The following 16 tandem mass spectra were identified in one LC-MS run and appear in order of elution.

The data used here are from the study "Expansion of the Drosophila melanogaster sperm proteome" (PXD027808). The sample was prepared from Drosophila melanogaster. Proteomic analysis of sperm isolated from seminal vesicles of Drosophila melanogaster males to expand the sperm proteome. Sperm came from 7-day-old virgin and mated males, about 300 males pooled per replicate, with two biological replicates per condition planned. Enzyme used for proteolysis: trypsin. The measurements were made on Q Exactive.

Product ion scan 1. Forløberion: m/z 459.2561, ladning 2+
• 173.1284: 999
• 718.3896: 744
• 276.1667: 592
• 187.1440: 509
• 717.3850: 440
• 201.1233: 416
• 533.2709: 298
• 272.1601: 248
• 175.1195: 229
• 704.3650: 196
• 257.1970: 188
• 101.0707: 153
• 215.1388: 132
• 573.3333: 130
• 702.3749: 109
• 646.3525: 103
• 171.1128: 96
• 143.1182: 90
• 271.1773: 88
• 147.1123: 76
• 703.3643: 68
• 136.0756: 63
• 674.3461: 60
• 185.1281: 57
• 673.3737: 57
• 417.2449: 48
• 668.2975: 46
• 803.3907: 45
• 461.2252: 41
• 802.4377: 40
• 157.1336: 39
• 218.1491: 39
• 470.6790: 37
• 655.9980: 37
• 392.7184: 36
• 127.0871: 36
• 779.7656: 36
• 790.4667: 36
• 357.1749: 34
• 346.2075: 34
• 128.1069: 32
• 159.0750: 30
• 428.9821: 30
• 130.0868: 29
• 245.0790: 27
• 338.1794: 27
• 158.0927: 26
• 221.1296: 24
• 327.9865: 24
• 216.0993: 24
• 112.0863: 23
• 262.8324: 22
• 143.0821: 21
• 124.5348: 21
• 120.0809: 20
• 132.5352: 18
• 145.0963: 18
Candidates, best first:
* TVAIAADTR (confidence 0.95)
Molecular formula: C38H68N12O14 | Precursor mass error: -0.2 ppm | Taxon: Drosophila melanogaster | Order not fixed by the main ion series: T1-V2, A5-D7
Marked peaks: 112.0863 imm(R-NH3); 143.0821 internal-AA; 143.1182 internal-VA-CO; 157.1336 internal-AI-CO; 158.0927 y(1)-NH3; 171.1128 internal-VA; 173.1284 a(2); 175.1195 y(1); 185.1281 internal-AI; 201.1233 b(2); 272.1601 b(3); 276.1667 y(2); 533.2709 y(5); 646.3525 y(6); 717.3850 y(7)

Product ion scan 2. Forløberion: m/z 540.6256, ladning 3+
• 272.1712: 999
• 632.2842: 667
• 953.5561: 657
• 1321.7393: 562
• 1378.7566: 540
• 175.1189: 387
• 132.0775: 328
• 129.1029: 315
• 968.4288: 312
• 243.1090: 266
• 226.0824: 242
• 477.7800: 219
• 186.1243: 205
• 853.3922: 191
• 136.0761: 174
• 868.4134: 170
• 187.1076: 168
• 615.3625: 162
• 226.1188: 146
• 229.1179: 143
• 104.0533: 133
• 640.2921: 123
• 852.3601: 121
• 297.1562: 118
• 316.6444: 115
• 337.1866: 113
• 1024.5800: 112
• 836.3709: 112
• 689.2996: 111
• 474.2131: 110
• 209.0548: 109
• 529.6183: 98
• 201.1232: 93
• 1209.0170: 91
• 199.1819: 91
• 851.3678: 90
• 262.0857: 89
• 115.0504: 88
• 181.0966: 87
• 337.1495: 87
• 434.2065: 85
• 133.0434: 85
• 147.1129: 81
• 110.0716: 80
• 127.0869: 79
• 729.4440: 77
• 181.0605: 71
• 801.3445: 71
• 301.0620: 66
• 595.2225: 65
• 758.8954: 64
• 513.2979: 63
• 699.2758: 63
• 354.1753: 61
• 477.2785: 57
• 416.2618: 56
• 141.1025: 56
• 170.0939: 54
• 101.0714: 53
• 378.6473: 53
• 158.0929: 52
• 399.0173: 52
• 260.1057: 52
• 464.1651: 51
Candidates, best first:
* NQGPAQAPQISQKPR (confidence 0.90)
Molecular formula: C68H114N24O22 | Precursor mass error: +0.6 ppm | Taxon: Drosophila melanogaster | Order not fixed by the main ion series: N1-Q2, G3-Q6, P8-I10, S11-K13
Marked peaks: 101.0714 imm(Q); 158.0929 y(1)-NH3; 175.1189 y(1); 226.0824 b(2)-NH3; 226.1188 internal-GPA; 243.1090 b(2); 272.1712 y(2); 297.1562 internal-PAQ; 354.1753 internal-QGPA; 477.2785 y(8)(2+); 615.3625 y(5); 953.5561 y(8); 1024.5800 y(9)

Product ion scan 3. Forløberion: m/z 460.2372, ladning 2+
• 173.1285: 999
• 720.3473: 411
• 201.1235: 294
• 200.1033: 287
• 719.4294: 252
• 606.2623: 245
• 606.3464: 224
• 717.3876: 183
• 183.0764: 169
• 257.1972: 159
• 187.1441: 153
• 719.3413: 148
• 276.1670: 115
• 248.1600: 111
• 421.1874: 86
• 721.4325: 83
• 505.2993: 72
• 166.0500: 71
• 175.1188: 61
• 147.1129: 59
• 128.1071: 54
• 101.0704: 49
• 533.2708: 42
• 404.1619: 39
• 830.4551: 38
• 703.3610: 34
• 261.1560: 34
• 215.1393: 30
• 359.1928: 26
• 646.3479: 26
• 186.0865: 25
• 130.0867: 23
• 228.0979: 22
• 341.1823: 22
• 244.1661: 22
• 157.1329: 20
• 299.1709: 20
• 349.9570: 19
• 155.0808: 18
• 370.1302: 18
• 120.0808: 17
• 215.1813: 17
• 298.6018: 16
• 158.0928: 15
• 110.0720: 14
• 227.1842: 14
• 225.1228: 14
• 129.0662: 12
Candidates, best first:
* SILGQC[+57.0215]NK (confidence 0.99)
Molecular formula: C37H66N12O13S | Precursor mass error: +0.6 ppm | Taxon: Drosophila melanogaster | Order not fixed by the main ion series: S1-I2, G4-Q5
Marked peaks: 101.0704 imm(Q); 130.0867 y(1)-NH3; 147.1129 y(1); 173.1285 a(2); 201.1235 b(2); 261.1560 y(2); 299.1709 internal-LGQ; 404.1619 y(3)-NH3; 421.1874 y(3); 606.2623 y(5)

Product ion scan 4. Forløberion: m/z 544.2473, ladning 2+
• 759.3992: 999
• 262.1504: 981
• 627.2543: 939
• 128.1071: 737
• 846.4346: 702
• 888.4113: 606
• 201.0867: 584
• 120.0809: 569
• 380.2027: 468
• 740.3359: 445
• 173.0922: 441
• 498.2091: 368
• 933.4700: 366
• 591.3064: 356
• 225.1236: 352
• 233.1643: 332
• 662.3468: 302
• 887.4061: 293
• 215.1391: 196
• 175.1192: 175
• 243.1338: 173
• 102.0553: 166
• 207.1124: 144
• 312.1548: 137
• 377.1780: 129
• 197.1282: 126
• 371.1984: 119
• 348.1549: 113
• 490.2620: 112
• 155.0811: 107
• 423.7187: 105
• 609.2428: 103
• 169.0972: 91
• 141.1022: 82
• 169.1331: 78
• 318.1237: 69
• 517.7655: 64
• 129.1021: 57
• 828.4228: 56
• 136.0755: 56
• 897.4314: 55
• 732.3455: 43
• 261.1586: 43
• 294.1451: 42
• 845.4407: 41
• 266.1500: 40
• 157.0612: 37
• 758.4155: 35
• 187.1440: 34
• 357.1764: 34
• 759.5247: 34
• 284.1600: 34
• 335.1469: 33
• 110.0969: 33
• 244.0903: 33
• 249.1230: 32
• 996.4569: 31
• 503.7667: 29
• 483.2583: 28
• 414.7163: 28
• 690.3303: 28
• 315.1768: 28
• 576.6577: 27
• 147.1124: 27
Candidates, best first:
* AEFIEYC[+57.0215]R (confidence 0.99)
Molecular formula: C48H70N12O15S | Precursor mass error: -0.4 ppm | Taxon: Drosophila melanogaster | Order not fixed by the main ion series: A1-E2
Marked peaks: 102.0553 imm(E); 120.0809 imm(F); 136.0755 imm(Y); 173.0922 a(2); 175.1192 y(1); 201.0867 b(2); 318.1237 y(2)-NH3; 335.1469 y(2); 348.1549 b(3); 498.2091 y(3); 609.2428 y(4)-H2O; 627.2543 y(4); 740.3359 y(5); 887.4061 y(6)

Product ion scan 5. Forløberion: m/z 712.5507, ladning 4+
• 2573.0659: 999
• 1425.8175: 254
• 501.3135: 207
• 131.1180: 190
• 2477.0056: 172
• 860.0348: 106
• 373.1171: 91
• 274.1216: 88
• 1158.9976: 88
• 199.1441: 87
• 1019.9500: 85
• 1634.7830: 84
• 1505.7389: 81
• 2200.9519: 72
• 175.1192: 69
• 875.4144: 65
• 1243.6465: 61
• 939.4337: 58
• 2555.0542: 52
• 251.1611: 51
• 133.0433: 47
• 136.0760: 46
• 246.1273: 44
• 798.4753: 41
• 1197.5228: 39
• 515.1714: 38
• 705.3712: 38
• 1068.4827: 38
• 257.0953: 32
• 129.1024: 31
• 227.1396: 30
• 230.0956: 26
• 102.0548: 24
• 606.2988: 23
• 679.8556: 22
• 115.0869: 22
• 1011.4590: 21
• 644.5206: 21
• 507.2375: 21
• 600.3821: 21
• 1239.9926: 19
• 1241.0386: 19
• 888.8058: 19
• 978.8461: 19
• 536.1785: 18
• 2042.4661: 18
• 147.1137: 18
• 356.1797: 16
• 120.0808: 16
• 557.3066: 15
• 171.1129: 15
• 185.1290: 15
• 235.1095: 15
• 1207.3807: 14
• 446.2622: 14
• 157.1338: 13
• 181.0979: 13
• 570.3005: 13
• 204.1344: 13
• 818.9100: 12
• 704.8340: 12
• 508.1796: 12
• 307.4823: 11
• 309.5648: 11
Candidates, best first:
* LC[+57.0215]PC[+57.0215]DYC[+57.0215]EDEFDREC[+57.0215]PTVPTKR (confidence 0.99)
Molecular formula: C117H179N33O42S4 | Precursor mass error: -1.1 ppm | Order not fixed by the main ion series: L1-C2, D5-Y6, C7-E8, R13-C15, P16-T17, P19-K21
Marked peaks: 102.0548 imm(E); 120.0808 imm(F); 133.0433 imm(C(cam)); 136.0760 imm(Y); 175.1192 y(1); 246.1273 a(2); 251.1611 y(4)(2+); 274.1216 b(2); 373.1171 internal-PC[+57.0215]D; 501.3135 y(4); 536.1785 internal-PC[+57.0215]DY; 600.3821 y(5); 679.8556 y(11)(2+); 798.4753 y(7); 875.4144 y(14)(2+); 1019.9500 y(16)(2+); 1158.9976 y(18)(2+); 1243.6465 y(10); 1505.7389 y(12); 1634.7830 y(13); 2477.0056 y(19)

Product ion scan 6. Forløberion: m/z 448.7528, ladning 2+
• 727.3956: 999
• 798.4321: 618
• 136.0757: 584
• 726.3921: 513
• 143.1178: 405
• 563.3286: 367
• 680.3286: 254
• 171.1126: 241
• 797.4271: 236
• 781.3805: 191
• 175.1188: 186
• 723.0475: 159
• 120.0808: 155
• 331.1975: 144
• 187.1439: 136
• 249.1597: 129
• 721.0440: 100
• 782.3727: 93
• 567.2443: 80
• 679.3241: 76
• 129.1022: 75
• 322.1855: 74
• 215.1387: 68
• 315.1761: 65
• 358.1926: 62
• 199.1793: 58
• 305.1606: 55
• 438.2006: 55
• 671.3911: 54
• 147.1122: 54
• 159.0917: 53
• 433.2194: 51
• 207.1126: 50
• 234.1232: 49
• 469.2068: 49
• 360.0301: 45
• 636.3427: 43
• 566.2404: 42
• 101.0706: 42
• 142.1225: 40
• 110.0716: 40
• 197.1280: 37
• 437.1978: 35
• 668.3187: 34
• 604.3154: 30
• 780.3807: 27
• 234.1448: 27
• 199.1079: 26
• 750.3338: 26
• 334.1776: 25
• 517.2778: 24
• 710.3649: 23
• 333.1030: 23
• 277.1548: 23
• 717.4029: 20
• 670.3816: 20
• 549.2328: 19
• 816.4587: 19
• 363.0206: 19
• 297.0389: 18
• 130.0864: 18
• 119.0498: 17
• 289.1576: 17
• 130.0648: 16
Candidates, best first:
* VAYLQFR (confidence 0.98)
Molecular formula: C43H65N11O10 | Precursor mass error: -0.6 ppm | Taxon: Drosophila melanogaster | Order not fixed by the main ion series: L4-Q5
Marked peaks: 101.0706 imm(Q); 120.0808 imm(F); 136.0757 imm(Y); 143.1178 a(2); 171.1126 b(2); 175.1188 y(1); 305.1606 y(2)-NH3; 322.1855 y(2); 334.1776 b(3); 433.2194 y(3)-NH3; 563.3286 y(4); 726.3921 y(5); 797.4271 y(6)

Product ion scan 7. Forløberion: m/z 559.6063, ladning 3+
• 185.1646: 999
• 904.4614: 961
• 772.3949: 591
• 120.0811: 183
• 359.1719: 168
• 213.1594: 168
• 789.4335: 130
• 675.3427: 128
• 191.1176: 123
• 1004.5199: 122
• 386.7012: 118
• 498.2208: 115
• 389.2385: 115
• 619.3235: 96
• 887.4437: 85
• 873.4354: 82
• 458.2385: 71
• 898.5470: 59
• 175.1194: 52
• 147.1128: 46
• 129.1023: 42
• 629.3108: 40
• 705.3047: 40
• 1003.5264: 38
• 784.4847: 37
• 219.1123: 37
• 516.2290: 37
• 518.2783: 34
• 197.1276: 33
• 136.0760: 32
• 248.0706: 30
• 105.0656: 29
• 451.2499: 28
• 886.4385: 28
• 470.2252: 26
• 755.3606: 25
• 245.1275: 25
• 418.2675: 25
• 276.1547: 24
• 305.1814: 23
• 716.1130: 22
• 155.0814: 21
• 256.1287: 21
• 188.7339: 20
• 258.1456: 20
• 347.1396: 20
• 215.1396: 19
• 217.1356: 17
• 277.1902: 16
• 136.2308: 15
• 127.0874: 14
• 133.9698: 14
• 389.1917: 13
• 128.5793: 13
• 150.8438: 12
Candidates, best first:
* SC[+57.0215]VPFNVTPGSEQVR (confidence 0.99)
Molecular formula: C71H113N21O24S | Precursor mass error: -1.0 ppm | Taxon: Drosophila melanogaster | Order not fixed by the main ion series: S1-C2, P4-N6, G10-V14
Marked peaks: 120.0811 imm(F); 175.1194 y(1); 248.0706 b(2); 256.1287 internal-TPG; 347.1396 b(3); 359.1719 internal-PFN; 386.7012 y(7)(2+); 458.2385 internal-VPFN; 675.3427 y(6); 705.3047 b(6); 772.3949 y(7); 873.4354 y(8)

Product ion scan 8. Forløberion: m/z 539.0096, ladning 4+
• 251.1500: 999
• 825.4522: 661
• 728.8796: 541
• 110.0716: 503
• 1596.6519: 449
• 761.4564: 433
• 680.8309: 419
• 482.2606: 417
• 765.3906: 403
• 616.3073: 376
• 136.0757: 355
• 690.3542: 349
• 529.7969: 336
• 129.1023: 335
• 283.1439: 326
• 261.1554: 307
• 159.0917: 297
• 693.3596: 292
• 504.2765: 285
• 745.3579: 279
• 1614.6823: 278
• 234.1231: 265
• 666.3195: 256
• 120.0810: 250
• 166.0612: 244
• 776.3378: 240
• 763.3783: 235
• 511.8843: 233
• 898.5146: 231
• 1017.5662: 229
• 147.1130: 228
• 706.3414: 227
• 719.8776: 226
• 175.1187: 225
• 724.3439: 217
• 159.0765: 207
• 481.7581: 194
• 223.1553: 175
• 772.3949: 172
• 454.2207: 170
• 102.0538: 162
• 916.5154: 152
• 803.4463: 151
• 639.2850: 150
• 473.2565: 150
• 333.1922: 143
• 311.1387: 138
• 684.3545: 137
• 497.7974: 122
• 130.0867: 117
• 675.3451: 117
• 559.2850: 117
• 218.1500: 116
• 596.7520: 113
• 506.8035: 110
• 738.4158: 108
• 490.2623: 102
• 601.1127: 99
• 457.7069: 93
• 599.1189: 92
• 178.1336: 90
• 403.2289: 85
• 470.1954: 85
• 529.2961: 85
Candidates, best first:
* KFVDSESPENEKFPGEWK (confidence 0.90)
Molecular formula: C98H141N23O32 | Precursor mass error: -0.9 ppm | Taxon: Drosophila melanogaster | Order not fixed by the main ion series: K1-D4, S5-E6, P8-K12, P14-E16
Marked peaks: 102.0538 imm(E); 120.0810 imm(F); 129.1023 y(1)-H2O; 130.0867 y(1)-NH3; 147.1130 y(1); 159.0917 imm(W); 333.1922 y(2); 454.2207 y(11)(3+); 490.2623 b(4); 559.2850 b(5)-H2O; 616.3073 y(5); 680.8309 y(11)(2+); 706.3414 b(6); 724.3439 y(12)(2+); 763.3783 y(6)

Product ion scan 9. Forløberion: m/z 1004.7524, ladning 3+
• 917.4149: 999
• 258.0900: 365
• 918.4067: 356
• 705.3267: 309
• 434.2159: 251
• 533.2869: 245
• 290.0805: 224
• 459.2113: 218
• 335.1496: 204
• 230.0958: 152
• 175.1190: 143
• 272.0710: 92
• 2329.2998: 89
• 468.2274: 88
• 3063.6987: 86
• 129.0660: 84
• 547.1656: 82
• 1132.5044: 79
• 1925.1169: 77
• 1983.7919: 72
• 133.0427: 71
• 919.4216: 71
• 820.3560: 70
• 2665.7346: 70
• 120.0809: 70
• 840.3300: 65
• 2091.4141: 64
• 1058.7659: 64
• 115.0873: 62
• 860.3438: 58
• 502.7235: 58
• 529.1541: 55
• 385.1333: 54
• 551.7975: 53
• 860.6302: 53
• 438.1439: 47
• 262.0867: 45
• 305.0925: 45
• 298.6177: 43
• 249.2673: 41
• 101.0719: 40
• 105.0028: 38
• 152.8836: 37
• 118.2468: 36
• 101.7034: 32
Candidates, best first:
* EC[+57.0215]PC[+57.0215]PLTGSNNFASGC[+57.0215]QQSPDGDVVC[+57.0215]R (confidence 0.90)
Molecular formula: C119H186N38O46S4 | Precursor mass error: +2.9 ppm | Taxon: Drosophila melanogaster | Order not fixed by the main ion series: E1-C2, P3-C4, P5-Q17, D21-D23
Marked peaks: 101.0719 imm(Q); 120.0809 imm(F); 133.0427 imm(C(cam)); 175.1190 y(1); 230.0958 internal-C[+57.0215]P-CO; 258.0900 internal-C[+57.0215]P; 262.0867 a(2); 272.0710 b(2)-H2O; 290.0805 b(2); 305.0925 internal-SGC[+57.0215]; 335.1496 y(2); 385.1333 internal-PDGD; 434.2159 y(3); 459.2113 y(8)(2+); 468.2274 internal-PC[+57.0215]PL; 502.7235 y(9)(2+); 529.1541 b(4)-H2O; 533.2869 y(4); 547.1656 b(4); 820.3560 y(7); 840.3300 b(7)-H2O; 917.4149 y(8); 1132.5044 y(10)

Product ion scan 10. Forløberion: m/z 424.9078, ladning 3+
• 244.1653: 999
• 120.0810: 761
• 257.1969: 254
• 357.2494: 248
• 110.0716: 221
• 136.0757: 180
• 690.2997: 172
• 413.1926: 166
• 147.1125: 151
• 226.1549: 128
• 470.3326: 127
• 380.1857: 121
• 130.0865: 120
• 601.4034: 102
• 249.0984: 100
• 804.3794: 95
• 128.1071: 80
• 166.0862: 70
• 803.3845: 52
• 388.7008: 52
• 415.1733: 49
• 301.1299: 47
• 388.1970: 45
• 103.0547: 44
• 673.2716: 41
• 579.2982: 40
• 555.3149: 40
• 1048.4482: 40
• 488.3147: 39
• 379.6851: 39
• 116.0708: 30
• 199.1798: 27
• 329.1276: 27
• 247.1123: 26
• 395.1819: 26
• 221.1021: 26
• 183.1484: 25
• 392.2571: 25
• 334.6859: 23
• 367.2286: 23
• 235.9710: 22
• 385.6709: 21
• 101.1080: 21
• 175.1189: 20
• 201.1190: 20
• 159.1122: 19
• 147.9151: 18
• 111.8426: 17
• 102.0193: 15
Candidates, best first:
* FQHYNIILPK (confidence 0.99)
Molecular formula: C62H93N15O14 | Precursor mass error: -0.8 ppm | Taxon: Drosophila melanogaster | Order not fixed by the main ion series: F1-H3, Y4-N5
Marked peaks: 101.1080 imm(K); 110.0716 imm(H); 120.0810 imm(F); 130.0865 y(1)-NH3; 136.0757 imm(Y); 147.1125 y(1); 226.1549 y(2)-H2O; 244.1653 y(2); 301.1299 internal-HY; 357.2494 y(3); 395.1819 b(3)-H2O; 413.1926 b(3); 415.1733 internal-HYN; 470.3326 y(4); 673.2716 b(5)-NH3; 690.2997 b(5); 803.3845 b(6)

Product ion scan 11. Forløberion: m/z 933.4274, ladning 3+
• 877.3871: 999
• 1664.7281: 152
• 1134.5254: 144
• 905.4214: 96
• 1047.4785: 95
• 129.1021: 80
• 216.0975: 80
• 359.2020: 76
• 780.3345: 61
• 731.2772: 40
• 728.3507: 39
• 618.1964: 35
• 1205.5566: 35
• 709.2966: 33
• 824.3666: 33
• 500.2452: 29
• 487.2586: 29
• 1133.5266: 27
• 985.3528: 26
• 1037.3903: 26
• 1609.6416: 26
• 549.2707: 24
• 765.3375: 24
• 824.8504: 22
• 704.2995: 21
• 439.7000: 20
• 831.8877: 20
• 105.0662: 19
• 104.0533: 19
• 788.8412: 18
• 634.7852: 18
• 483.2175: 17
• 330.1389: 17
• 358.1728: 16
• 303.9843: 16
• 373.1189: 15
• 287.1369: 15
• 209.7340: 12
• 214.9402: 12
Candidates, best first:
* SQGGGIKPYNMMTNNASGIPAC[+57.0215]C[+57.0215]ELK (confidence 0.90)
Molecular formula: C115H188N34O39S4 | Precursor mass error: -1.9 ppm | Taxon: Drosophila melanogaster | Order not fixed by the main ion series: S1-Q2, G5-I6, K7-M11, M12-N15, G18-I19, C23-K26
Marked peaks: 104.0533 imm(M); 129.1021 y(1)-H2O; 216.0975 b(2); 330.1389 b(4); 483.2175 b(6)-NH3; 500.2452 b(6); 549.2707 y(4); 618.1964 internal-PAC[+57.0215]C[+57.0215]E; 709.2966 y(5); 731.2772 internal-PAC[+57.0215]C[+57.0215]EL; 780.3345 y(6); 788.8412 b(15)-NH3(2+); 824.3666 b(16)-NH3(2+); 824.8504 y(15)-NH3(2+); 877.3871 y(7); 1047.4785 y(9); 1133.5266 b(11); 1134.5254 y(10); 1205.5566 y(11); 1664.7281 b(16)

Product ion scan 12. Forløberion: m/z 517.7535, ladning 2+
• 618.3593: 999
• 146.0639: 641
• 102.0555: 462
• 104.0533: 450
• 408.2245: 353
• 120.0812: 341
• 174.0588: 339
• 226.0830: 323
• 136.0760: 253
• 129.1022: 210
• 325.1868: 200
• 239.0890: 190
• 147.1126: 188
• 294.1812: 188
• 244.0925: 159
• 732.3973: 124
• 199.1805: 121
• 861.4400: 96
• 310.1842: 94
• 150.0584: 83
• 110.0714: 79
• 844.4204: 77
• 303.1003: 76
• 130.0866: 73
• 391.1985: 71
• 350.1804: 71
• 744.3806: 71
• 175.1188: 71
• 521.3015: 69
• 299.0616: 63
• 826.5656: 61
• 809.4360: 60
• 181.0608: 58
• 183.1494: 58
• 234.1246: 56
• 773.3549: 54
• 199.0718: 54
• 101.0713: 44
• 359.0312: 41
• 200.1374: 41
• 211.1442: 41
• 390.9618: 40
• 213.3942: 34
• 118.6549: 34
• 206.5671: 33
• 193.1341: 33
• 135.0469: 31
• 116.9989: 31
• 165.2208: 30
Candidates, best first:
* [+42.0106]-MENPINFK (confidence 0.99)
Molecular formula: C46H71N11O14S | Precursor mass error: +2.1 ppm | Taxon: Drosophila melanogaster | Order not fixed by the main ion series: none
Marked peaks: 102.0555 imm(E); 104.0533 imm(M); 120.0812 imm(F); 129.1022 y(1)-H2O; 130.0866 y(1)-NH3; 146.0639 a(1); 147.1126 y(1); 174.0588 b(1); 183.1494 internal-PI-CO; 211.1442 internal-PI; 226.0830 internal-EN-H2O; 244.0925 internal-EN; 294.1812 y(2); 303.1003 b(2); 325.1868 internal-NPI; 391.1985 y(3)-NH3; 408.2245 y(3); 521.3015 y(4); 618.3593 y(5); 732.3973 y(6); 844.4204 y(7)-NH3; 861.4400 y(7)

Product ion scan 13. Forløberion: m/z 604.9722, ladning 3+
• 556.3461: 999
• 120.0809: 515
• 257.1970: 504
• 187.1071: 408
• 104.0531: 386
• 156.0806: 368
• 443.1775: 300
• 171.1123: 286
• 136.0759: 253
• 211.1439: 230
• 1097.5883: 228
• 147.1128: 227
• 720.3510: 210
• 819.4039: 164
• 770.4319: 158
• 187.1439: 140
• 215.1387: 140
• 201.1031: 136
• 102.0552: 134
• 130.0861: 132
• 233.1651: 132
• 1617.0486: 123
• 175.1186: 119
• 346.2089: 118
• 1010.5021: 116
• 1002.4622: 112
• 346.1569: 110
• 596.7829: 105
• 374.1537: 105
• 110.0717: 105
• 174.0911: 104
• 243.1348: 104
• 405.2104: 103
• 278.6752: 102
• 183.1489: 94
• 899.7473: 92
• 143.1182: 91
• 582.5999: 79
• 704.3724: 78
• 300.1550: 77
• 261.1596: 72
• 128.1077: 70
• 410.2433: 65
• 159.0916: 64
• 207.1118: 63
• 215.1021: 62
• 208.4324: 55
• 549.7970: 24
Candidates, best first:
* GDMGIEIPTEDVPLAQK (confidence 0.90)
Molecular formula: C78H129N19O28S | Precursor mass error: -1.5 ppm | Order not fixed by the main ion series: G1-I7, P8-E10, D11-V12, P13-L14, A15-Q16
Marked peaks: 102.0552 imm(E); 104.0531 imm(M); 130.0861 y(1)-NH3; 147.1128 y(1); 278.6752 y(5)(2+); 300.1550 internal-GIE; 346.2089 y(3); 410.2433 internal-PLAQ; 443.1775 internal-PTED; 556.3461 y(5); 770.4319 y(7); 1097.5883 y(10)

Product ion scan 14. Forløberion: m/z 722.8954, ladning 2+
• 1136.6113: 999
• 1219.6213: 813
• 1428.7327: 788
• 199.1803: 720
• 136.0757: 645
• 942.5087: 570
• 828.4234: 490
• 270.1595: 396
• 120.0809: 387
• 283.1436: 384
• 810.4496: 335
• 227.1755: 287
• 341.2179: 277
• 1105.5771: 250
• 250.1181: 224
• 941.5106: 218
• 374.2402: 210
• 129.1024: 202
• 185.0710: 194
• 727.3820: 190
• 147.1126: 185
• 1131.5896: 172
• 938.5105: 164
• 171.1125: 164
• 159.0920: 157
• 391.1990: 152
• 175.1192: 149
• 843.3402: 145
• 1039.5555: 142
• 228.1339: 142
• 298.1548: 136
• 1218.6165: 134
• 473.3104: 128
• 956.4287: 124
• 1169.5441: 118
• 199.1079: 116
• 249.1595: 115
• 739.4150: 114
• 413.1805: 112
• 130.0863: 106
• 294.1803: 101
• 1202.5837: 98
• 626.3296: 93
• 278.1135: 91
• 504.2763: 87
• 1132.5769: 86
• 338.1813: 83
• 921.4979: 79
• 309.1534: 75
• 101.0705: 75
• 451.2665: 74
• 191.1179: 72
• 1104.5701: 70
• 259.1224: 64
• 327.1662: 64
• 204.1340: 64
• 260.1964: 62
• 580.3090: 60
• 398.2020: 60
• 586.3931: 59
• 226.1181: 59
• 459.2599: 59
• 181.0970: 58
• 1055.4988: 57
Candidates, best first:
* IINYLTFEIYR (confidence 0.99)
Molecular formula: C70H105N15O18 | Precursor mass error: +0.0 ppm | Taxon: Drosophila melanogaster | Order not fixed by the main ion series: none
Marked peaks: 120.0809 imm(F); 136.0757 imm(Y); 175.1192 y(1); 199.1803 a(2); 227.1755 b(2); 338.1813 y(2); 341.2179 b(3); 391.1990 internal-INY; 451.2665 y(3); 504.2763 b(4); 580.3090 y(4); 727.3820 y(5); 828.4234 y(6); 941.5106 y(7); 1104.5701 y(8); 1218.6165 y(9)

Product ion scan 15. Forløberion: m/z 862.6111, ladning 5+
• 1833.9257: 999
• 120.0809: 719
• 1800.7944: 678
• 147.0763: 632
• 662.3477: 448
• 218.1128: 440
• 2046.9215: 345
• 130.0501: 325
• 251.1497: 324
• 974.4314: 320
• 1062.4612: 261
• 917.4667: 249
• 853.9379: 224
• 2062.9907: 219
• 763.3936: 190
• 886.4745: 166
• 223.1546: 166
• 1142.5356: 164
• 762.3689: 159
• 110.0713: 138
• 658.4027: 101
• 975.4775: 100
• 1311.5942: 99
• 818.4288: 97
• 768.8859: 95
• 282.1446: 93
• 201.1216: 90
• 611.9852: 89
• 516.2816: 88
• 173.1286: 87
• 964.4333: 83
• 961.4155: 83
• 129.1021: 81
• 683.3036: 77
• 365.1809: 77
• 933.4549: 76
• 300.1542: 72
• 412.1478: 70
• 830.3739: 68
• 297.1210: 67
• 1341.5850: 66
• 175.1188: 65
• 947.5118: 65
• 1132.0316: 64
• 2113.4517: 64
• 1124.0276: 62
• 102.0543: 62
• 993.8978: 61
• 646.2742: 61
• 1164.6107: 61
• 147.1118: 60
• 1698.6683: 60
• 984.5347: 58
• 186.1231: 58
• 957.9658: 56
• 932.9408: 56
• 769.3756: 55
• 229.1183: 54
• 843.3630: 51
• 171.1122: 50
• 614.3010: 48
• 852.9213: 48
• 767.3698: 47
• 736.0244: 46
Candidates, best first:
* HLPMVQEEFPHNPEDFVEANDPTVEEEEAYKAWLLR (confidence 0.90)
Molecular formula: C194H282N48O62S | Precursor mass error: +1.9 ppm | Order not fixed by the main ion series: H1-L2, P3-D15, E18-A19, N20-D21, P22-T23, E25-K31, A32-L35
Marked peaks: 102.0543 imm(E); 110.0713 imm(H); 120.0809 imm(F); 173.1286 internal-TV-CO; 175.1188 y(1); 201.1216 internal-TV; 223.1546 a(2); 229.1183 internal-VE; 251.1497 b(2); 282.1446 internal-VEA-H2O; 300.1542 internal-VEA; 611.9852 y(15)(3+); 658.4027 y(5); 768.8859 y(12)(2+); 818.4288 y(13)(2+); 917.4667 y(15)(2+); 974.4314 b(16)(2+); 1124.0276 b(19)(2+); 1132.0316 y(19)(2+); 1800.7944 b(15); 1833.9257 y(15); 2046.9215 b(17); 2062.9907 y(17)

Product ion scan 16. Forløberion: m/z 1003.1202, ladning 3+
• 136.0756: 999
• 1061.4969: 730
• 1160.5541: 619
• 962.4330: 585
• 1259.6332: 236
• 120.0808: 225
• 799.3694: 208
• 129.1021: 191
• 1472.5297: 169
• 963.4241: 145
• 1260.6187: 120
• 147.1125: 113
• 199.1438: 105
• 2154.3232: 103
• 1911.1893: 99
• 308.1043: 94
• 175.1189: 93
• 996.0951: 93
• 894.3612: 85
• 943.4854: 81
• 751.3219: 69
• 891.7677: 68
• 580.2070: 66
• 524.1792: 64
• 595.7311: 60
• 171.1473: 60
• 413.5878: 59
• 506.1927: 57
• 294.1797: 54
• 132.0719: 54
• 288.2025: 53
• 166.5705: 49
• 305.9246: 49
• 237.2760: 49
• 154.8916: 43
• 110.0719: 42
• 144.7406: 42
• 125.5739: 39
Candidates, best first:
* FC[+57.0215]DTIEQYNDADYIVVVYNNNYFK (confidence 0.90)
Molecular formula: C137H191N31O44S | Precursor mass error: +0.2 ppm | Order not fixed by the main ion series: F1-C2, D3-T4, I5-Q7, Y8-I14, N19-Y22
Marked peaks: 120.0808 imm(F); 129.1021 y(1)-H2O; 136.0756 imm(Y); 147.1125 y(1); 171.1473 internal-VV-CO; 199.1438 internal-VV; 294.1797 y(2); 308.1043 b(2); 506.1927 internal-YNNN; 524.1792 b(4); 799.3694 y(6); 894.3612 b(7); 962.4330 y(7); 1061.4969 y(8); 1259.6332 y(10)